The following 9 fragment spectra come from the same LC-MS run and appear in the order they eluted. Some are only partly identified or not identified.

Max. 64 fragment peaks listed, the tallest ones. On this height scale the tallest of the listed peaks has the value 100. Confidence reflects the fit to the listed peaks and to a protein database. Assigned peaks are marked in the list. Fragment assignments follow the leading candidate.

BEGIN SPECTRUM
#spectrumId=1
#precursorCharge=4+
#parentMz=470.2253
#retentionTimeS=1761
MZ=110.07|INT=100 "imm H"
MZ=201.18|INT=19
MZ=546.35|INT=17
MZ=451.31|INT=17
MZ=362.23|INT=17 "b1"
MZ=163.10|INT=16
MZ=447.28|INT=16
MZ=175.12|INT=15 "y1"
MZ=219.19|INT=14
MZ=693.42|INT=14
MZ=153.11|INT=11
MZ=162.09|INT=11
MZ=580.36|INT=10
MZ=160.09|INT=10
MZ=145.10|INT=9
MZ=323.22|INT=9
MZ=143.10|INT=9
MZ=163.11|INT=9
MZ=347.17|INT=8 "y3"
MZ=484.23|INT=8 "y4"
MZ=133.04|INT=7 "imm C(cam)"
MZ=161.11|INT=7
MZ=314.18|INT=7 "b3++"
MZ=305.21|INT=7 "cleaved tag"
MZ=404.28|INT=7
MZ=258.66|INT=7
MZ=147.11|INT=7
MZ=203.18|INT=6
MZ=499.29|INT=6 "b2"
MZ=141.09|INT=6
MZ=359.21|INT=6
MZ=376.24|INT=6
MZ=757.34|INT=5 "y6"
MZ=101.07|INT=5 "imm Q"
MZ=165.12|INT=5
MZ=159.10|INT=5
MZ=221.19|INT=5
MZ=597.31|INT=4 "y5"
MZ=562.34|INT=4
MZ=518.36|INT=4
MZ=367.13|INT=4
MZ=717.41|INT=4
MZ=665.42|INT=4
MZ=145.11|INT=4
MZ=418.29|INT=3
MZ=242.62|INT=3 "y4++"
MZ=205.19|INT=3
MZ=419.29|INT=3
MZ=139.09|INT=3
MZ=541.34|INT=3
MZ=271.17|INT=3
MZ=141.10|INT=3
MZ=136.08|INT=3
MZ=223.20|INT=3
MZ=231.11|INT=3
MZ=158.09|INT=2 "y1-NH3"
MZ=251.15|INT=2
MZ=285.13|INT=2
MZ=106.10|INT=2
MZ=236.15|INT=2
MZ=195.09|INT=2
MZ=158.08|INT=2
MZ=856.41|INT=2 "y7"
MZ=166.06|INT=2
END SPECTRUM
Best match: [iTRAQ8plex]-GHQFSC[Carbamidomethyl]VC[Carbamidomethyl]LHGDR via the M+1 peak
Match probability: 99%
Modified residues: an iTRAQ 8-plex tag on the N-terminus, carbamidomethylation on C6 and carbamidomethylation on C8
Order not fixed by the main ion series: F4-C6, G11-D12

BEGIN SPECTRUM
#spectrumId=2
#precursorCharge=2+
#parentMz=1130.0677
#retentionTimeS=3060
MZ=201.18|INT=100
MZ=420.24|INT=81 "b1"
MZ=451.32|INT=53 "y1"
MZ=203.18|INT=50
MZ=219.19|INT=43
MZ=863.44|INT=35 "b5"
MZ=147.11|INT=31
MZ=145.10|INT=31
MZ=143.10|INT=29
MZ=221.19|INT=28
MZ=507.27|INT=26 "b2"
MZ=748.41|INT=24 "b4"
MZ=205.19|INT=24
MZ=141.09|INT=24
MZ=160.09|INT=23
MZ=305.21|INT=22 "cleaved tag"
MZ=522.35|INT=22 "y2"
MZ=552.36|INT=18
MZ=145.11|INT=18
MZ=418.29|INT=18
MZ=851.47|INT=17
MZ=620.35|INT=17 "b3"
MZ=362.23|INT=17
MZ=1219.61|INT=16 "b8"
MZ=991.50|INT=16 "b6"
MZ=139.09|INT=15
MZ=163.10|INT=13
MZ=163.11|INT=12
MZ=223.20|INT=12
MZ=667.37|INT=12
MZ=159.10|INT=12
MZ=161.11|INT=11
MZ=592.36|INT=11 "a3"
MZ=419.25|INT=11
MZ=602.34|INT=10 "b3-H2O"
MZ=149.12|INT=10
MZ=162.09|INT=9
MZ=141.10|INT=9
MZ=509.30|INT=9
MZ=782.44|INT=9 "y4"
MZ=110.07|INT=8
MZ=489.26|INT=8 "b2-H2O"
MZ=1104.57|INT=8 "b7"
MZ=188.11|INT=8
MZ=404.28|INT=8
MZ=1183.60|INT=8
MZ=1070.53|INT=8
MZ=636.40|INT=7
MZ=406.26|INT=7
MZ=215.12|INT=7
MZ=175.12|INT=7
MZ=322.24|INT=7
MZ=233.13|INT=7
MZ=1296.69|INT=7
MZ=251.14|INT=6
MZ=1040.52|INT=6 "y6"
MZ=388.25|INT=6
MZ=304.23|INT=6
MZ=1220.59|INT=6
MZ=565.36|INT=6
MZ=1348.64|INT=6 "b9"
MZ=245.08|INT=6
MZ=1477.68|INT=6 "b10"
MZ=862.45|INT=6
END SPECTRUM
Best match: [iTRAQ8plex]-N[Deamidated]SLQDQLDEEMEAK[iTRAQ8plex]
Match probability: 99%
Modified residues: an iTRAQ 8-plex tag on the N-terminus, deamidation on N1 and an iTRAQ 8-plex tag on K14
Order not fixed by the main ion series: M11-E12

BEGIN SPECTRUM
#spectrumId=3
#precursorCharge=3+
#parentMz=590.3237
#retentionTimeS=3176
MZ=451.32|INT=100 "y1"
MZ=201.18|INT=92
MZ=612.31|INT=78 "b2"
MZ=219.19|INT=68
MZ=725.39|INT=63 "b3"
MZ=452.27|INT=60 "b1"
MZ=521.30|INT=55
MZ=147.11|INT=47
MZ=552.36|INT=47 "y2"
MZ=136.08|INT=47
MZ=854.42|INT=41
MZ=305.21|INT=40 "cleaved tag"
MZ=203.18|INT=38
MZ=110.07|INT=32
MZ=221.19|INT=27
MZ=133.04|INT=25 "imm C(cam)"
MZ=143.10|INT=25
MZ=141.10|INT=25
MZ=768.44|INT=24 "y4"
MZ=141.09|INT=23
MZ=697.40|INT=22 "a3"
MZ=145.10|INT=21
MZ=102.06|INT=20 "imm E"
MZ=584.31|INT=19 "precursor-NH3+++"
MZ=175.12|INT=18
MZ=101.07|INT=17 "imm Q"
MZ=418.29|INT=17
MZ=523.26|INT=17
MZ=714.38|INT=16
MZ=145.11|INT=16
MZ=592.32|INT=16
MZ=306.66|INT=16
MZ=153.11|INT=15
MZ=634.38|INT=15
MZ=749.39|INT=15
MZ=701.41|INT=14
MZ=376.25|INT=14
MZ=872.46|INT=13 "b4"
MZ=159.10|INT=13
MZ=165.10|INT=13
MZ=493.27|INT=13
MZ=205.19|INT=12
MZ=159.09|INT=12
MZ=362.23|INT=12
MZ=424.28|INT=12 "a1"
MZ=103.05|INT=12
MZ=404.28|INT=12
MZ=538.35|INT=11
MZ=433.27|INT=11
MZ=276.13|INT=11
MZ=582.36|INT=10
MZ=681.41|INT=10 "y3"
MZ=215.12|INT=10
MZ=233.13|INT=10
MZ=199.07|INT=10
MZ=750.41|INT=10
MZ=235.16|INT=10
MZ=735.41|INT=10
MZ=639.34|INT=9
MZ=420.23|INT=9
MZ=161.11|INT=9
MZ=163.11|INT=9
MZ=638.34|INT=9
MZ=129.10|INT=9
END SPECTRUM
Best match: [iTRAQ8plex]-FC[Carbamidomethyl]LFQSETK[iTRAQ8plex] via the M+1 peak
Match probability: 99%
Modified residues: an iTRAQ 8-plex tag on the N-terminus, carbamidomethylation on C2 and an iTRAQ 8-plex tag on K9
Order not fixed by the main ion series: none

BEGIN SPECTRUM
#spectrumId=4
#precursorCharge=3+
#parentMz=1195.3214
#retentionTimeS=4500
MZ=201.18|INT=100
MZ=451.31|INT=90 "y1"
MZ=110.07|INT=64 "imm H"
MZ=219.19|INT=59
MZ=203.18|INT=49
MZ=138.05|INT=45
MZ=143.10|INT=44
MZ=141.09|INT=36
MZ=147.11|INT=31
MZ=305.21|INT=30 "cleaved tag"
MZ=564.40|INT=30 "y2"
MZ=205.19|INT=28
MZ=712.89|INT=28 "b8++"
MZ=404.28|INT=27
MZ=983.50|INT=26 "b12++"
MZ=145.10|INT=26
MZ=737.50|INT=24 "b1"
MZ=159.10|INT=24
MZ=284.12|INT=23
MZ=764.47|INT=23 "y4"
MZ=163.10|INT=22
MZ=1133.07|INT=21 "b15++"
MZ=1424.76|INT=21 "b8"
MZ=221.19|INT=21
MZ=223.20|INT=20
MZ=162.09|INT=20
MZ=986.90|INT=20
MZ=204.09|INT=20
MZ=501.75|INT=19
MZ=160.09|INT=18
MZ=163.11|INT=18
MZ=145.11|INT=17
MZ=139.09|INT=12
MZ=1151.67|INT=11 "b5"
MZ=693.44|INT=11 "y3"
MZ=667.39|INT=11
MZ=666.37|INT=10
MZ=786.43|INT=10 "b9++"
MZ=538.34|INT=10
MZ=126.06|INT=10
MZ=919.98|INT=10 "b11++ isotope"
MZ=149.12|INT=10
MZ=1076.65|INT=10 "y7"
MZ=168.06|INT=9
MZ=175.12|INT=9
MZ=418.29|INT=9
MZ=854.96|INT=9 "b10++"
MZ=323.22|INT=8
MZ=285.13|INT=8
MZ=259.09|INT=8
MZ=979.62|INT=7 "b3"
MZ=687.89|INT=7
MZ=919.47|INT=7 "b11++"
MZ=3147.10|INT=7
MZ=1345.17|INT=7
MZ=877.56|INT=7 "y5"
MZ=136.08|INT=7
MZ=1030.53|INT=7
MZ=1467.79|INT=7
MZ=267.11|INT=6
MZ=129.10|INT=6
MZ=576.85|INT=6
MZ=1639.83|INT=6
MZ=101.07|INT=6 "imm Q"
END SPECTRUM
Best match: [iTRAQ8plex]-K[iTRAQ8plex]LEGDASDFHEQIADLQAQIAELK[iTRAQ8plex] via the M+2 peak
Match probability: 95%
Modified residues: an iTRAQ 8-plex tag on the N-terminus, an iTRAQ 8-plex tag on K1 and an iTRAQ 8-plex tag on K24
Order not fixed by the main ion series: L2-E3, G4-D5, A6-D8, I13-D15, L16-Q17, A18-Q19

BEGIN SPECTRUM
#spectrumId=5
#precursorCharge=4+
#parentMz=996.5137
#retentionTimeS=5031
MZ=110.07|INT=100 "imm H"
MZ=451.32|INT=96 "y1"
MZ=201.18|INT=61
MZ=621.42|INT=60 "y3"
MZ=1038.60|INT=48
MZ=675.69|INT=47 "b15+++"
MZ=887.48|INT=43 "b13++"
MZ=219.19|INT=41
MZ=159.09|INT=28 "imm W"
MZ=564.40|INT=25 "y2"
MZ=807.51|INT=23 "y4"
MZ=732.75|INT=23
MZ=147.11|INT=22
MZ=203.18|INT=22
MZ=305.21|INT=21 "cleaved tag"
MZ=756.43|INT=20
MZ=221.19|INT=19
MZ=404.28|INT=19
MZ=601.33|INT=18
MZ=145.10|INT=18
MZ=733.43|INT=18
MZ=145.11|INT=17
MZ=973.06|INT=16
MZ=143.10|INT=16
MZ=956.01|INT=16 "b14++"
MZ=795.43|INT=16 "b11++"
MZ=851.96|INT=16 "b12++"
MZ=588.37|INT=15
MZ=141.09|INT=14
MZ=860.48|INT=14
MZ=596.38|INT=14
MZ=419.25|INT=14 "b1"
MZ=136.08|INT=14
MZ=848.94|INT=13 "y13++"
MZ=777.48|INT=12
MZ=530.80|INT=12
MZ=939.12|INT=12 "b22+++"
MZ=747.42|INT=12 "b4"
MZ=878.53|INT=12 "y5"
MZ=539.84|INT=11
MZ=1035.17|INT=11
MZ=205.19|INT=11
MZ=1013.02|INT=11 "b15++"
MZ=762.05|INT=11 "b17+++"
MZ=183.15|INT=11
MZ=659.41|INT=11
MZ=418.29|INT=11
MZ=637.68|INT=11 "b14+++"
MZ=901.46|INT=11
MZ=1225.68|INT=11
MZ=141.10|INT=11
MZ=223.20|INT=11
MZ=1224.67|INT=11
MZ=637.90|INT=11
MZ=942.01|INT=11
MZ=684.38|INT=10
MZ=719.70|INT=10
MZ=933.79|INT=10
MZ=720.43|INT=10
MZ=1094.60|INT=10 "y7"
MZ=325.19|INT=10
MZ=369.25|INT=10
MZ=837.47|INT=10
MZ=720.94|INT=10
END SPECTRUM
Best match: [iTRAQ8plex]-NLSQILSDREEIAHNMQSTLDDATDAWGIK[iTRAQ8plex] via the M+3 peak
Match probability: 95%
Modified residues: an iTRAQ 8-plex tag on the N-terminus and an iTRAQ 8-plex tag on K30
Order not fixed by the main ion series: L2-Q4, I5-E11, M16-Q17, S18-D22, T24-D25

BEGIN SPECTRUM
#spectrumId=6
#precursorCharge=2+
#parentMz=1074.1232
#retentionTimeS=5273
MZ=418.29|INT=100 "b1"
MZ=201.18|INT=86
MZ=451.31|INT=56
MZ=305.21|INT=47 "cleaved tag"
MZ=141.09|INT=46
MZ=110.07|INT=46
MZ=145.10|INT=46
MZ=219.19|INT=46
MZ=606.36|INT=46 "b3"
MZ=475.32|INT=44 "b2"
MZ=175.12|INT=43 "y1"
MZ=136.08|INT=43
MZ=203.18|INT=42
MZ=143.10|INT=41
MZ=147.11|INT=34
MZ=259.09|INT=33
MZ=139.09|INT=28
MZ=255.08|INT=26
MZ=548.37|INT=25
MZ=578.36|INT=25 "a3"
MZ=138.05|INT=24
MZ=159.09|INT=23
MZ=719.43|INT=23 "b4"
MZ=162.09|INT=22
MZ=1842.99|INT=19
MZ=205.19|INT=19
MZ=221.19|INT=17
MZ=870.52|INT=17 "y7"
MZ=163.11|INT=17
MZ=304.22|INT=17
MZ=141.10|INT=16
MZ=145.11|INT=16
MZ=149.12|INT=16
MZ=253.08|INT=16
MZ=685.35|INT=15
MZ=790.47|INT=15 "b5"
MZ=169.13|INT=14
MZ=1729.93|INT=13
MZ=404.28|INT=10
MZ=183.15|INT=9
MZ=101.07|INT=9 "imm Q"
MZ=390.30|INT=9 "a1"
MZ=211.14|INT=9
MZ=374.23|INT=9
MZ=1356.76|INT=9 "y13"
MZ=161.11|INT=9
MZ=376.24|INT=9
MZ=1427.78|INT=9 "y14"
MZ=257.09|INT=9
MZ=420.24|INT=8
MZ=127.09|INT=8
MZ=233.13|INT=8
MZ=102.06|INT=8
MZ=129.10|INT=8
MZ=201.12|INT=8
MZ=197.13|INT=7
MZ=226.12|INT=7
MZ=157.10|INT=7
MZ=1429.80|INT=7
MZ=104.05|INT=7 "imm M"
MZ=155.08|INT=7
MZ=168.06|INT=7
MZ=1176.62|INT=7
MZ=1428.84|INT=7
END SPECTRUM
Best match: [iTRAQ8plex]-LGMIAGGTGITPMLQLIR via the M+1 peak
Match probability: 90%
Modified residues: an iTRAQ 8-plex tag on the N-terminus
Order not fixed by the main ion series: G6-T11, P12-I17

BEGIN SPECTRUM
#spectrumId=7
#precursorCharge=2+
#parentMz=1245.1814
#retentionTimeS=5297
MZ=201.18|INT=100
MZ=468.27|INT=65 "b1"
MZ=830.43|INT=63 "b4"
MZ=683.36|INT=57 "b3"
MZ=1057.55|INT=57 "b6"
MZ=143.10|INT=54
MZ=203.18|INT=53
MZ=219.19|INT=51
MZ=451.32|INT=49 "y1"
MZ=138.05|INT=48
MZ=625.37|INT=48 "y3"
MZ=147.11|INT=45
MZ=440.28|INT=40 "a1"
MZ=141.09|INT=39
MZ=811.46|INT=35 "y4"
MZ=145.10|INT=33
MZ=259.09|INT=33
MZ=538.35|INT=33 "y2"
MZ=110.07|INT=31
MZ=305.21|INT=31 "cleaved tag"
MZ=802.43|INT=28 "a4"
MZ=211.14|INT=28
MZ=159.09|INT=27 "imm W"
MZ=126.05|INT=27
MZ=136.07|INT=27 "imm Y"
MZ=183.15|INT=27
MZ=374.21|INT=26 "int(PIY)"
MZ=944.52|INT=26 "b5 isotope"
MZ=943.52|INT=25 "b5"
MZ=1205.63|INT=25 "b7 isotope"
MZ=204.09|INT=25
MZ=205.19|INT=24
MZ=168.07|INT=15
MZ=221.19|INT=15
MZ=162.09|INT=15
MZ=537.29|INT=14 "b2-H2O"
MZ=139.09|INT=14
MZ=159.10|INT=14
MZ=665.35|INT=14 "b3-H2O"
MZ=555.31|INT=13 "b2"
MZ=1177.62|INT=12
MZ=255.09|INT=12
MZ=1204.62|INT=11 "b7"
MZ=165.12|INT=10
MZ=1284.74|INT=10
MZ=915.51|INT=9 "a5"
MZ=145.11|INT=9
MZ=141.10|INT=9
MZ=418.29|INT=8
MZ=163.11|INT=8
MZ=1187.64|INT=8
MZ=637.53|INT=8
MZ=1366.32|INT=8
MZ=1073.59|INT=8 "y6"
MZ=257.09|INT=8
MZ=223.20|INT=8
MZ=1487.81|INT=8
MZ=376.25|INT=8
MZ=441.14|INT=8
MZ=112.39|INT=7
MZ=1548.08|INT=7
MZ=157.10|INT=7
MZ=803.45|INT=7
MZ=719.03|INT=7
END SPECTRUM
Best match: [iTRAQ8plex]-YSQFINFPIYVWSSK[iTRAQ8plex] via the M+2 peak
Match probability: 99%
Modified residues: an iTRAQ 8-plex tag on the N-terminus and an iTRAQ 8-plex tag on K15
Order not fixed by the main ion series: P8-I9, Y10-V11

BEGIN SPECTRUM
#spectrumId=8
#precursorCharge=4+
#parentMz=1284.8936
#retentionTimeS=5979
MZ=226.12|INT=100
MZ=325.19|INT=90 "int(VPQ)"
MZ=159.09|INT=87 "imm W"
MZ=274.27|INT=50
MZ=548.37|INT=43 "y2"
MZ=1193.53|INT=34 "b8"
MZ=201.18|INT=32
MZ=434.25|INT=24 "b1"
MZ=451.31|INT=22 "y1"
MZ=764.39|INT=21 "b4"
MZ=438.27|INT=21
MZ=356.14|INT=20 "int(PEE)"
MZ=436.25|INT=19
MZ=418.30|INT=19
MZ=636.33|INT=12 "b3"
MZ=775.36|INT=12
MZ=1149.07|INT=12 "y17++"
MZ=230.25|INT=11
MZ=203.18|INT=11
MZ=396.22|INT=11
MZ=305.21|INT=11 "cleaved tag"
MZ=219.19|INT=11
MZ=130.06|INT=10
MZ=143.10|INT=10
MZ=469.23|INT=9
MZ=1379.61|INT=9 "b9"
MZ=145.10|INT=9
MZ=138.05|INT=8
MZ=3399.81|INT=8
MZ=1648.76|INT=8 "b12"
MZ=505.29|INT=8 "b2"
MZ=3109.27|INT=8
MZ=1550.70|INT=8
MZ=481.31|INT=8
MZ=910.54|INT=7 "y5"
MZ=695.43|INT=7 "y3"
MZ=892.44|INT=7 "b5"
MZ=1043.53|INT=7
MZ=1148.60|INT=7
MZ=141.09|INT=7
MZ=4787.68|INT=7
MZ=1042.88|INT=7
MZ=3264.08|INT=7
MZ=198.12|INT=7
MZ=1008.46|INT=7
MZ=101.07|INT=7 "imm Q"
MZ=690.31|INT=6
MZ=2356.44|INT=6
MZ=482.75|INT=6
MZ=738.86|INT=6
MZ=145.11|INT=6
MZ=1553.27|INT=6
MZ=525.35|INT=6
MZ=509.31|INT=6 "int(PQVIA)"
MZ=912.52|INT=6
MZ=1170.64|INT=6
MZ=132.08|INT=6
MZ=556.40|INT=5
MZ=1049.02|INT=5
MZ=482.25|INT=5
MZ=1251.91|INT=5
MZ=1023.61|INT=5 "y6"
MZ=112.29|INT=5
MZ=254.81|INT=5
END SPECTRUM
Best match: [iTRAQ8plex]-EAMQQADDWLGVPQVIAPEEIVDPN[Deamidated]VDEHSVMTYLSQFPK[iTRAQ8plex] via the M+1 peak
Match probability: 60%
Other candidates: [iTRAQ8plex]-EAMQQADDWLGVPQVIAPEEIVDPNVDEHSVMTYLSQFPK[iTRAQ8plex] via the M+2 peak - 30%
Deamidation and a 13C precursor both add about 1 Da.

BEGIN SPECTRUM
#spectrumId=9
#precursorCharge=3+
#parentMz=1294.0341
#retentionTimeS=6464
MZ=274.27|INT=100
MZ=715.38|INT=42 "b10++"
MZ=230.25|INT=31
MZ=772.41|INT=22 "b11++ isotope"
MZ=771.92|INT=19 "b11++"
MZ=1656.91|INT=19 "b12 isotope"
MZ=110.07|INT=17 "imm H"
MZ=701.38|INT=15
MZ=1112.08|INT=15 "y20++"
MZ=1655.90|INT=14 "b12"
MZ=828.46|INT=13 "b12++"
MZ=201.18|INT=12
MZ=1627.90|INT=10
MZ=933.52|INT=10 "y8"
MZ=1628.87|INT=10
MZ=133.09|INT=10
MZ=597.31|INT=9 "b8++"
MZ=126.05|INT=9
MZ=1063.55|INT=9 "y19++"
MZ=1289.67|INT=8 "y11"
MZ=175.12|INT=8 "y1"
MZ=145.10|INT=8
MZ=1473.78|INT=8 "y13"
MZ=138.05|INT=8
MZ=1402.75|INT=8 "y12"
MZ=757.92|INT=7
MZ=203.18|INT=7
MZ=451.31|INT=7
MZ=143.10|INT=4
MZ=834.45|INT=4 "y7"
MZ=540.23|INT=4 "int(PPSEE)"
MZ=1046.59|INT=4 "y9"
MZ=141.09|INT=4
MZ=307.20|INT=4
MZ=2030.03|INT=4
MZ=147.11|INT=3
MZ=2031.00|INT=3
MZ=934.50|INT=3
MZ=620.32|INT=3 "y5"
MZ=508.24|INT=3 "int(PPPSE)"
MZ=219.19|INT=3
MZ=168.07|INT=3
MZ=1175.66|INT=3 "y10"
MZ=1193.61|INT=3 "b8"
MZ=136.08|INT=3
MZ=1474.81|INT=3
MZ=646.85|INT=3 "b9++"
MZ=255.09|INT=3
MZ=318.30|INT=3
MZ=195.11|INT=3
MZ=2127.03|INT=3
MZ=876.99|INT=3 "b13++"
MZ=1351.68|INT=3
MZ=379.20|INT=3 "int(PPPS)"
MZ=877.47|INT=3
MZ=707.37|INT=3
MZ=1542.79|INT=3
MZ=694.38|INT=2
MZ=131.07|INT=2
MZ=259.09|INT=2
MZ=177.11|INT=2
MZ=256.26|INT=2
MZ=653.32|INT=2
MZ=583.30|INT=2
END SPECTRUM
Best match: [iTRAQ8plex]-SGNTFRPEVHLLPPPSEELALNELVTLTC[Carbamidomethyl]LAR via the M+2 peak
Match probability: 90%
Modified residues: an iTRAQ 8-plex tag on the N-terminus and carbamidomethylation on C29
Order not fixed by the main ion series: S1-E8, P14-L19, T26-L27, T28-A31

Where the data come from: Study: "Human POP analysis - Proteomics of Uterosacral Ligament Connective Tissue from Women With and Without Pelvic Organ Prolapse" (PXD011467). Sample organism: Homo sapiens. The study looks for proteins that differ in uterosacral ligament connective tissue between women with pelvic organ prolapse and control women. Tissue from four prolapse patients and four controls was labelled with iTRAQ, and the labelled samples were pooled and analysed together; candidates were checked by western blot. Recorded for this sample: material: uterosacral ligament connective tissue. The digestion used trypsin. Instrument | Q Exactive.